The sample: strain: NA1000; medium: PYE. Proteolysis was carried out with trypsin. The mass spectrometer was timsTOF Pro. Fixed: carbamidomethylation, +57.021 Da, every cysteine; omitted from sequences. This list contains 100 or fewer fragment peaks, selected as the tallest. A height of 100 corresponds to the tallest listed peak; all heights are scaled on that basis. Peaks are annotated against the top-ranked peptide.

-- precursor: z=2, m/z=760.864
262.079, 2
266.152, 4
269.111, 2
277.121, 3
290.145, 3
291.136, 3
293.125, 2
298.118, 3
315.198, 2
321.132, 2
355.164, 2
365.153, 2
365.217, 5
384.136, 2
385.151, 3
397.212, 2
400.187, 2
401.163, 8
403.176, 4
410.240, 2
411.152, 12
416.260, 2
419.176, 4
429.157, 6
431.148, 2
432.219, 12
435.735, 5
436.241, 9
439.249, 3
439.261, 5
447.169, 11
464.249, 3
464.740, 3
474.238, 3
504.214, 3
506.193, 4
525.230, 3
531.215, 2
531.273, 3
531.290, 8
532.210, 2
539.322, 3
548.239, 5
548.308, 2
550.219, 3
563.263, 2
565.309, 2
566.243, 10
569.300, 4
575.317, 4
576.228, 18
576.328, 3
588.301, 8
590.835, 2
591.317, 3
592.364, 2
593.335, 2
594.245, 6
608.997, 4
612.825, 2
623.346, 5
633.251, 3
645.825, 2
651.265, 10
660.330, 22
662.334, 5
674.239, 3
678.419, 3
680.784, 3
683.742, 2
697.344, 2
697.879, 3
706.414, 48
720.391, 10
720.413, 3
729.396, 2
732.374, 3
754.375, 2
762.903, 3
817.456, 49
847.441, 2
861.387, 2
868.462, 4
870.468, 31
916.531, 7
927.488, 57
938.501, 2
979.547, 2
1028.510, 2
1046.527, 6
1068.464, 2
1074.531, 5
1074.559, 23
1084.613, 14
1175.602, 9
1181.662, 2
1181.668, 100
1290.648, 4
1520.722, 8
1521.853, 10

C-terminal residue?
That is arginine (R).

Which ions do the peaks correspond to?
290.145 y2 +DR; 432.219 y4 +AA; 531.290 y5 +V; 660.330 y6 +E; 870.468 y8 +PI; 435.735 y8++; 927.488 y9 +G; 464.249 y9++; 1074.559 y10 +F; 1175.602 y11 +T; 588.301 y11++; 1290.648 y12 +D; 645.825 y12++; 447.169 b4; 594.245 b5 +F; 651.265 b6 +G; 861.387 b8 +PI; 429.157 b4-H2O; 576.228 b5-H2O; 633.251 b6-H2O; 419.176 a4; 566.243 a5; 1520.722 p

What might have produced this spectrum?
ETDTFGPIEVAADR
How sure: 0.99
Runners-up: none

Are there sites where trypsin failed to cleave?
No missed sites.

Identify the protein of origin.
Fumarate hydratase class II (fumC, Q9A6I5), residues 7 to 20.